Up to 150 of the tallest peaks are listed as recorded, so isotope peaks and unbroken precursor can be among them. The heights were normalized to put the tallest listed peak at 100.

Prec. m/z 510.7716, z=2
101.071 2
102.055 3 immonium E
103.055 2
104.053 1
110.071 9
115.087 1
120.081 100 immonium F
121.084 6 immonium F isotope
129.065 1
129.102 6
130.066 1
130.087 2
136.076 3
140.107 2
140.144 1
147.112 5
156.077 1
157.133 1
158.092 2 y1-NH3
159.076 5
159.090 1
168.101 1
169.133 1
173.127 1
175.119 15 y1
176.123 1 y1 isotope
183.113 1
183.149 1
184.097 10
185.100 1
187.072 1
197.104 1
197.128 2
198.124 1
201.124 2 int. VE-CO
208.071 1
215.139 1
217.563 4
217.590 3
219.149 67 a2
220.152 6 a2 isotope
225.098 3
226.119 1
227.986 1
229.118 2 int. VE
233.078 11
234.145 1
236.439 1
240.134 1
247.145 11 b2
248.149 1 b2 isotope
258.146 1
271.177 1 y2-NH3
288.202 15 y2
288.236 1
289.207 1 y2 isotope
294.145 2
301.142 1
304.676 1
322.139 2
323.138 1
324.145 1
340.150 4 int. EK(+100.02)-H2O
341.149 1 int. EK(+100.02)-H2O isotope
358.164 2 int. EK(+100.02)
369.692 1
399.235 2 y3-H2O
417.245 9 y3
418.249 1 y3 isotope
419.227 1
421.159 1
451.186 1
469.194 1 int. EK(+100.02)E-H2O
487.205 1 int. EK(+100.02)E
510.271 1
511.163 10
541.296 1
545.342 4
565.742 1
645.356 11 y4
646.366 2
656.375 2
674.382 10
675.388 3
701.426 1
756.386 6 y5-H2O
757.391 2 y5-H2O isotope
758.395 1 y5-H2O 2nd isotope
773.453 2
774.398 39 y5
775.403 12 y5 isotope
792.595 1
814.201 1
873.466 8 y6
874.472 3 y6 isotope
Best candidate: FVEK(+100.02)EIR
Posterior probability: 0.99
Modifications: succinylation on K4 | Precursor error: -0.1 ppm | Bond coverage: 6 of 6 | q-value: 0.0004 | Source protein: V-type proton ATPase 116 kDa subunit a 1 (Atp6v0a1, Q9Z1G4)

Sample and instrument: The sample comes from Mus musculus. Brain tissue lysed in urea buffer with nicotinamide and trichostatin A, trypsin-digested, succinyllysine peptides enriched with antibody beads, C18 ZipTip desalting; EASY-nLC 1200 reverse-phase gradient, Q Exactive HF(-X) data-dependent HCD, label-free quantification. The sample: strain: C57BL/6; material: brain tissue; treatment: sham (saline injection); time: 3 days after surgery; extract: succinyllysine-enriched peptides. The enzyme used for digestion was trypsin. The spectra come from Q Exactive HF, and fragmentation was by HCD.